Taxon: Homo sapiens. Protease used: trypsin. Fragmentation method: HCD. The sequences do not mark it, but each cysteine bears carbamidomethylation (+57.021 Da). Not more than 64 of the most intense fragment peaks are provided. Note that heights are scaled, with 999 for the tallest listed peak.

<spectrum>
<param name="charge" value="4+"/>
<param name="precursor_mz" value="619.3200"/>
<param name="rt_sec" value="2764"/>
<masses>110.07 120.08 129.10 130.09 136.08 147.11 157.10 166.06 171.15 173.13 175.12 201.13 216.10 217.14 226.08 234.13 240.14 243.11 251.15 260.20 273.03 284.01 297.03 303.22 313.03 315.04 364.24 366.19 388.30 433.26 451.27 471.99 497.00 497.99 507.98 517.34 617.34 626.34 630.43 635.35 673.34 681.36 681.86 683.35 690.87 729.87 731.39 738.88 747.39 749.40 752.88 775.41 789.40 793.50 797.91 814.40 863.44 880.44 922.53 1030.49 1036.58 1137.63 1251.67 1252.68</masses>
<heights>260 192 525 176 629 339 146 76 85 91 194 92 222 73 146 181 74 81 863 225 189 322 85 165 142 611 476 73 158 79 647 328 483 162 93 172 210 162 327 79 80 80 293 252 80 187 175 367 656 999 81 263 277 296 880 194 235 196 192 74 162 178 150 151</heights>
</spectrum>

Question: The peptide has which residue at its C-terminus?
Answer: Lysine (K).

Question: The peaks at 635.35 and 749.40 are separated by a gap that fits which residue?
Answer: For a gap of 114.05, the match is asparagine (N), with residue mass 114.04.

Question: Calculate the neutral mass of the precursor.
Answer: The neutral mass is 2473.251 Da, from (m/z − 1.00728) × 4.

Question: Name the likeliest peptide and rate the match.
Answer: LHISPSNMTNQNTNEYLEKIK
Confidence: high

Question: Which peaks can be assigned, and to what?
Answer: 110.07 = immonium H | 129.10 = y1-H2O | 130.09 = y1-NH3 | 136.08 = immonium Y | 147.11 = y1 | 173.13 = internal IS-CO | 201.13 = internal IS | 216.10 = internal TN | 243.11 = internal NQ | 251.15 = b2 | 260.20 = y2 | 364.24 = b3 | 388.30 = y3 | 433.26 = b4-H2O | 451.27 = b4 | 517.34 = y4 | 617.34 = b6-H2O | 626.34 = y10 2+ | 630.43 = y5 | 635.35 = b6 | 681.36 = y11-H2O 2+ | 681.86 = y11-NH3 2+ | 731.39 = b7-H2O | 738.88 = y12-NH3 2+ | 747.39 = y12 2+ | 749.40 = b7 | 789.40 = y13-NH3 2+ | 793.50 = y6 | 797.91 = y13 2+ | 863.44 = y14 2+ | 880.44 = b8 | 922.53 = y7 | 1036.58 = y8 | 1137.63 = y9 | 1251.67 = y10 | 1252.68 = y10 isotope

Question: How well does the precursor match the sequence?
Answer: Theory gives m/z 619.3141; the error is then +9.6 ppm.